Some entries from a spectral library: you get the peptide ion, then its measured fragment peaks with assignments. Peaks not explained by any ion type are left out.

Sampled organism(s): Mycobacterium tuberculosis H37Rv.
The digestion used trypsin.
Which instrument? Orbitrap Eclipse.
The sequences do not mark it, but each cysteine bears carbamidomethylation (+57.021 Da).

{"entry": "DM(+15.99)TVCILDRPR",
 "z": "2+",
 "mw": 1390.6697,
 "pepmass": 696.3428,
 "peaks": [[175.119,0.20,"y1+"],[199.070,0.04,"b2-CH4SO+"],[263.071,0.06,"b2+"],[272.171,0.16,"y2+"],[300.120,0.07,"b3-CH4SO+"],[346.107,0.05,"b3-H2O+"],[428.273,0.22,"y3+"],[526.279,0.04,"y4-NH3+"],[565.304,0.09,"y9++"],[606.831,0.24,"y10-CH4SO++"],[638.830,0.05,"y10++"],[639.354,0.08,"y5-NH3+"],[664.345,1.00,"precursor-CH4SO++"],[752.447,0.06,"y6-NH3+"],[912.473,0.15,"y7-NH3+"]]}
ID confidence: firm, 99%